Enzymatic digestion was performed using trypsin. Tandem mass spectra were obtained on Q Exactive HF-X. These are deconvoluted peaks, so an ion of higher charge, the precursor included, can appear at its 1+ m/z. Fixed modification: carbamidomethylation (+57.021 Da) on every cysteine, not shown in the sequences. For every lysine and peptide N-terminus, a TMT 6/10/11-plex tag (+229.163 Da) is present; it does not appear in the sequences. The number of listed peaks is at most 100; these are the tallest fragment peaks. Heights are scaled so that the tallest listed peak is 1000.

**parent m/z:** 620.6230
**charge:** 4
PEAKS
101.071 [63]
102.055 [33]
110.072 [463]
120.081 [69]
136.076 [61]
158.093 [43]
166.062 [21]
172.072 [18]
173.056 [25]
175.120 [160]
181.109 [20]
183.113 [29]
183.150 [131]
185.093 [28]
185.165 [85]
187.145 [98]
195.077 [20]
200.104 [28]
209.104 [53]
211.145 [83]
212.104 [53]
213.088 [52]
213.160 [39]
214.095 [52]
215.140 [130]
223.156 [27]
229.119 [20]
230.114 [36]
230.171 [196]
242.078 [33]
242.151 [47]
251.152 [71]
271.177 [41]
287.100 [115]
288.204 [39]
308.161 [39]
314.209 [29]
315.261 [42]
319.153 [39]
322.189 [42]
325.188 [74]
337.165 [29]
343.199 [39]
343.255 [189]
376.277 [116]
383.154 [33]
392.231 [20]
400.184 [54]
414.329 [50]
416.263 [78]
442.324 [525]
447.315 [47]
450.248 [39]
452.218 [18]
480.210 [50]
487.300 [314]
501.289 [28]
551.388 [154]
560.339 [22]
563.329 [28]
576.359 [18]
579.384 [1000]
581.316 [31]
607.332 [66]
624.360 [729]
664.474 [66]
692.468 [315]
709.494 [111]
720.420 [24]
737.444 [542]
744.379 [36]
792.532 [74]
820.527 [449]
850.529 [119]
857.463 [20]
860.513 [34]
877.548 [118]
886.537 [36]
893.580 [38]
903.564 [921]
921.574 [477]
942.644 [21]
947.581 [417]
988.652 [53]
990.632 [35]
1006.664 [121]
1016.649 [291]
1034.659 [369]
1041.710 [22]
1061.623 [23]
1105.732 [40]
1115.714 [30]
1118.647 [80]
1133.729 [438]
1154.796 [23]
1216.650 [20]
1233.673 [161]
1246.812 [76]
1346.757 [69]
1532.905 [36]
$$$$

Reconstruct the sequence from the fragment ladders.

Precursor neutral mass is 2478.463 Da (m/z 620.6230, charge state 4+).

y fragments, read from the C-terminus, starting with one water and one proton (19.018):
y1 175.120: +156.102 = R
y2 288.204: +113.084 = L/I
y3 416.263: +128.059 = Q
y4 487.300: +71.037 = A
y5 624.360: +137.060 = H
y6 737.444: +113.084 = L/I
y7 850.529: +113.085 = L/I
y8 947.581: +97.052 = P
y9 1061.623: +114.042 = N
y10 1118.647: +57.024 = G
y11 1233.673: +115.026 = tentatively D
y12 1346.757: +113.084 = L/I
What remains between the final y ion and the whole peptide (MH+)? 1132.71 = a gap, left open

Start at 1.007 (a proton) and follow the b series from the N-terminus:
b1 343.255: +342.248 = L/I with the terminal +229.16
b2 442.324: +99.069 = V
b3 579.384: +137.060 = H
b4 692.468: +113.084 = L/I
b5 820.527: +128.059 = Q
b6 921.574: +101.047 = T
b7 1034.659: +113.085 = L/I
b8 1133.729: +99.070 = V
b9 1246.812: +113.083 = L/I
b? 1532.905: +286.093 = a gap, left open

That gives LVHLQTLVL[115.026]GNPLLHAQLR; these steps do not settle the rest. L stands for leucine or isoleucine, which have the same mass.

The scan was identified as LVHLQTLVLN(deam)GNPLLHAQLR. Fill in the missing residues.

N(deam) accounts for the 115.026 gap (calc. 115.027).
Whole peptide: calculated 2478.464 Da, measured 2478.463.

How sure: 0.98
Annotation: y1+ at 175.120, y2+ at 288.204, y3+ at 416.263, y4+ at 487.300, y5+ at 624.360, y6+ at 737.444, y7+ at 850.529, y8+ at 947.581, y9+ at 1061.623, y10+ at 1118.647, y11+ at 1233.673, y12+ at 1346.757, b1+ at 343.255, b2+ at 442.324, b3+ at 579.384, b4+ at 692.468, b5+ at 820.527, b6+ at 921.574, b7+ at 1034.659, b8+ at 1133.729, b9+ at 1246.812, b12+ at 1532.905, y1-NH3+ at 158.093, y2-NH3+ at 271.177, y5-NH3+ at 607.332, y6-NH3+ at 720.420, y11-NH3+ at 1216.650, b6-H2O+ at 903.564, b7-H2O+ at 1016.649, b8-H2O+ at 1115.714, a1+ at 315.261, a2+ at 414.329, a3+ at 551.388, a4+ at 664.474, a5+ at 792.532, a6+ at 893.580, a7+ at 1006.664, a8+ at 1105.732, int GN at 172.072, int N(deam)G at 173.056, int HA-CO at 181.109, int PL-CO at 183.150, int LV-CO at 185.165, int TL-CO at 187.145, int AQ at 200.104, int HA at 209.104, int PL at 211.145, int NP at 212.104, int LV at 213.160, int TL at 215.140, int HL-CO at 223.156, int LN(deam) at 229.119, int QT at 230.114, int LQ at 242.151, int HL at 251.152, int N(deam)GN at 287.100, int TLV at 314.209, int LHA at 322.189, int NPL at 325.188, int HAQ at 337.165, int LQT at 343.199, int LN(deam)GN at 400.184, int LHAQ at 450.248, immonium Q at 101.071, immonium H at 110.072, cleaved tag at 230.171